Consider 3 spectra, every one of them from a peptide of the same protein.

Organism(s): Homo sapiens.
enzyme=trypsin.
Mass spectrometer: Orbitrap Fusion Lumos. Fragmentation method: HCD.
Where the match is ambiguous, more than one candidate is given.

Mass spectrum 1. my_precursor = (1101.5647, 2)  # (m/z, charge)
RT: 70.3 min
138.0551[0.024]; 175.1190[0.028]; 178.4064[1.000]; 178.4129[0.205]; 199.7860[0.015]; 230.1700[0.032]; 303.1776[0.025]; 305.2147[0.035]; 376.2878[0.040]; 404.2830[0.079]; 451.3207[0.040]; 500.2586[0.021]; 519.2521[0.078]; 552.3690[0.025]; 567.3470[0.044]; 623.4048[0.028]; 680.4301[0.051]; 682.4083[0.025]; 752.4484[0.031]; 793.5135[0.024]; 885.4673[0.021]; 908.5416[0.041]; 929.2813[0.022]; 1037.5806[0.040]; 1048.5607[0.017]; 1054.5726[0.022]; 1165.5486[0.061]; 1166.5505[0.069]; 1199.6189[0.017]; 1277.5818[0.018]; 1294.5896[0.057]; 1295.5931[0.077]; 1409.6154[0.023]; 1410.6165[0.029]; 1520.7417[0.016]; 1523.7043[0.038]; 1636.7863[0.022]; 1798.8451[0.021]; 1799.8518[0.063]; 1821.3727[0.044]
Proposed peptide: [TMTpro]-VYLIDEPSAYLDSEQR (0.99)
Labelled peaks: 175.1190 y1, 303.1776 y2, 305.2147 cleaved tag, 376.2878 a1, 404.2830 b1, 519.2521 y4, 567.3470 b2, 680.4301 b3, 793.5135 b4, 908.5416 b5, 1037.5806 b6, 1165.5486 y10, 1166.5505 y10 isotope, 1294.5896 y11, 1295.5931 y11 isotope, 1409.6154 y12, 1410.6165 y12 isotope, 1798.8451 y15

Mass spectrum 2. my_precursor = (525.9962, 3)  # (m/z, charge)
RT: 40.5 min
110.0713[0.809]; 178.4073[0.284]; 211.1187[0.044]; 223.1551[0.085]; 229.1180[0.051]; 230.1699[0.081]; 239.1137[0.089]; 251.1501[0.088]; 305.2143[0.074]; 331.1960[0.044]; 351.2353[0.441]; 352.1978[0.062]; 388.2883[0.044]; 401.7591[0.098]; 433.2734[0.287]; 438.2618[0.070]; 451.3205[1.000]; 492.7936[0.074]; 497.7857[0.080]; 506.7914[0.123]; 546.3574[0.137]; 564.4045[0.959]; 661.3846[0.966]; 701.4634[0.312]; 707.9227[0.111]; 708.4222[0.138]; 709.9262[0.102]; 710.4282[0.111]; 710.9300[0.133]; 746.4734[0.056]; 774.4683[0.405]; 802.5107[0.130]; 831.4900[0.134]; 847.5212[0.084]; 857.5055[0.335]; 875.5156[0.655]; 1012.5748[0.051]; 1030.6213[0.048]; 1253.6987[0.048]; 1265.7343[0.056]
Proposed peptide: [TMTpro]-QLDLTHLK[TMTpro] (0.99)
Labelled peaks: 110.0713 H immonium, 211.1187 internal-TH-CO, 223.1551 internal-HL-CO, 229.1180 internal-LD, 239.1137 internal-TH, 251.1501 internal-HL, 305.2143 cleaved tag, 351.2353 y3 2+, 352.1978 internal-LTH, 401.7591 y4 2+, 433.2734 b1, 451.3205 y1, 497.7857 b6-H2O 2+, 506.7914 b6 2+, 546.3574 b2, 564.4045 y2, 661.3846 b3, 701.4634 y3, 746.4734 a4, 774.4683 b4, 802.5107 y4, 847.5212 a5, 857.5055 b5-H2O, 875.5156 b5, 1012.5748 b6, 1030.6213 y6

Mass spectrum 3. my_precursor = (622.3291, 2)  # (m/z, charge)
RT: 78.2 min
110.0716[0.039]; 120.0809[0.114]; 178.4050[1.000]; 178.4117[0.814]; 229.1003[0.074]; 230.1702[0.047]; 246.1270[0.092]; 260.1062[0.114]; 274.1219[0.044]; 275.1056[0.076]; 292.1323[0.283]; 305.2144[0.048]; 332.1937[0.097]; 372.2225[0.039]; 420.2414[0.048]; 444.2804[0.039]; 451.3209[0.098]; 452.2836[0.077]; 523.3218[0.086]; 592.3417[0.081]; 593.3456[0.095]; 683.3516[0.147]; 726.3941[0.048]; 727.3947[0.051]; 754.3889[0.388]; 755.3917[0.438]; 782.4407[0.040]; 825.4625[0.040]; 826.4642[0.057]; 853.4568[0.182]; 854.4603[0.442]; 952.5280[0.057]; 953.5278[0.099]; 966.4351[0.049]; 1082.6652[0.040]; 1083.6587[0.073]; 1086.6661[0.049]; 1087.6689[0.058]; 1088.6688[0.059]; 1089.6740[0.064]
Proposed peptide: [TMTpro]-FAC[Carbamidomethyl]AVVC[Carbamidomethyl]I (0.99)
Labelled peaks: 120.0809 F immonium, 274.1219 y2-H2O, 292.1323 y2, 305.2144 cleaved tag, 452.2836 b1, 523.3218 b2, 683.3516 b3, 726.3941 a4, 754.3889 b4, 825.4625 a5, 853.4568 b5, 952.5280 b6

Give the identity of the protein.
ATP-binding cassette sub-family E member 1 (ABCE1, P61221).

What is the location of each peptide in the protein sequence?
QLDLTHLK (203-210), FACAVVCI (225-232), VYLIDEPSAYLDSEQR (482-497).

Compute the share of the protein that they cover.
The coverage comes to 32 of 599 residues, or 5%.